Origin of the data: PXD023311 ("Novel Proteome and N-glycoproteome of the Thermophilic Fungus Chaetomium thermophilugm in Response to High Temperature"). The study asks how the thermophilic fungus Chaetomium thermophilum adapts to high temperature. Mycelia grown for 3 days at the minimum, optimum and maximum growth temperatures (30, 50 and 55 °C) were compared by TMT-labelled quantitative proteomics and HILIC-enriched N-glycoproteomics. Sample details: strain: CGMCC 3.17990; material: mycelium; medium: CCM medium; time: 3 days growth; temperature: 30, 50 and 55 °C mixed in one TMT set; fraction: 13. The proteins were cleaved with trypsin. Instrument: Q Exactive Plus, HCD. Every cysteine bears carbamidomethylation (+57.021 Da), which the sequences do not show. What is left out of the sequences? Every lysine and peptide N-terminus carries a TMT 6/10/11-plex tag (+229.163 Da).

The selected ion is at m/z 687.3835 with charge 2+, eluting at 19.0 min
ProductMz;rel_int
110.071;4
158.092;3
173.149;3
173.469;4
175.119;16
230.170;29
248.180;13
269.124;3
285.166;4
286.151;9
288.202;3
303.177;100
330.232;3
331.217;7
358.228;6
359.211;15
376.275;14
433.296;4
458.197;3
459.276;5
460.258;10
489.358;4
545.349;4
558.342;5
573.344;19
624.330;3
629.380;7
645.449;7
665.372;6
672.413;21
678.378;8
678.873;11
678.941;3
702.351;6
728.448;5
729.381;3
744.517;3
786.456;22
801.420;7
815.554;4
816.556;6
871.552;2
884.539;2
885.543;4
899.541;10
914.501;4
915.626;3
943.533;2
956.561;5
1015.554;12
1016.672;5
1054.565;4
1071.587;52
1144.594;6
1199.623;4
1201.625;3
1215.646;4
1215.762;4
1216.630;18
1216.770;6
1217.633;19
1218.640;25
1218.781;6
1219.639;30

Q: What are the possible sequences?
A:
  ETLVNLGDQR (0.99)

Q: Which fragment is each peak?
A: 158.09 [y1-NH3]; 175.12 [y1]; 230.17 [tag ion]; 285.17 [y2-H2O]; 286.15 [y2-NH3]; 303.18 [y2]; 331.22 [a1]; 359.21 [b1]; 458.20 [y4-NH3]; 460.26 [b2]; 545.35 [a3]; 573.34 [b3]; 672.41 [b4]; 678.38 [precursor-H2O++]; 678.87 [precursor-NH3++]; 702.35 [y6]; 786.46 [b5]; 801.42 [y7]; 899.54 [b6]; 914.50 [y8]; 956.56 [b7]; 1015.55 [y9]; 1054.57 [b8-NH3]; 1071.59 [b8]

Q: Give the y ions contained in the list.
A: y1, y2, y6, y7, y8 and y9.